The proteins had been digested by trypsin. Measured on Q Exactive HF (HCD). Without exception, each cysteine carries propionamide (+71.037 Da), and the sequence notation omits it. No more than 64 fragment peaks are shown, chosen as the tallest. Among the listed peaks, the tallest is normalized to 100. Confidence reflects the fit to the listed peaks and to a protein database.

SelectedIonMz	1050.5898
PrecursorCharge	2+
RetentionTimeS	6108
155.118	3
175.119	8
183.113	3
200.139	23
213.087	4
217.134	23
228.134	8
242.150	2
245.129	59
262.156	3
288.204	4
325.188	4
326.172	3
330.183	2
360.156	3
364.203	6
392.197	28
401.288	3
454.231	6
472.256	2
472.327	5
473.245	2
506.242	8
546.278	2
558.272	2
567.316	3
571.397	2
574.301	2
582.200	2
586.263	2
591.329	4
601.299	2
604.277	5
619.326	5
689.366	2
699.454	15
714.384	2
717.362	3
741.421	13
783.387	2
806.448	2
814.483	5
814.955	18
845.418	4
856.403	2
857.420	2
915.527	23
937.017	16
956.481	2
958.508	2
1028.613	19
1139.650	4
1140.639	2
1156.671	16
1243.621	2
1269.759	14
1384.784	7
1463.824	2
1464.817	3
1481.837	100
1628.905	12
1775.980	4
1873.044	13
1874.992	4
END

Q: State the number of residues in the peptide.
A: 18 residues.

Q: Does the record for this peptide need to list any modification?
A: None.

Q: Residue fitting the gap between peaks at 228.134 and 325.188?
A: The interval measures 97.054 and matches proline (P), residue mass 97.053.

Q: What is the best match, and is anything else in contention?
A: NIPFFPDLQITDQVALLR (90%)

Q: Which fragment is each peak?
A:
- y1, 175.119
- y2, 288.204
- y3, 401.288
- y4, 472.327
- y5, 571.397
- y6, 699.454
- y7, 814.483
- y8, 915.527
- y9, 1028.613
- y10, 1156.671
- y11, 1269.759
- y12, 1384.784
- y13, 1481.837
- y13(2+), 741.421
- y14, 1628.905
- y14(2+), 814.955
- y15, 1775.980
- y16, 1873.044
- y16(2+), 937.017
- b2, 228.134
- b3, 325.188
- b4, 472.256
- b5, 619.326
- y10-NH3, 1139.650
- y13-H2O, 1463.824
- y13-NH3, 1464.817
- y14-NH3(2+), 806.448
- a2, 200.139
- a5, 591.329
- int(PD), 213.087
- int(PF-CO), 217.134
- int(LQ), 242.150
- int(PF), 245.129
- int(PDL), 326.172
- int(FPD), 360.156
- int(PFF), 392.197
- int(PDLQ), 454.231
- int(PDLQI), 567.316
- int(PFFPD), 604.277
- int(PFFPDL), 717.362

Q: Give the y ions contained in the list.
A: y1, y2, y3, y4, y5, y6, y7, y8, y9, y10, y11, y12, y13, y14, y15 and y16.

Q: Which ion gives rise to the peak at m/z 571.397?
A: Peak m/z 571.397 -> y5: the last 5 residues (VALLR), charge 1+.

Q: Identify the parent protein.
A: COUP transcription factor 2 (NR2F2, P24468), residues 229 to 246.

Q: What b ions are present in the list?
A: b2, b3, b4 and b5.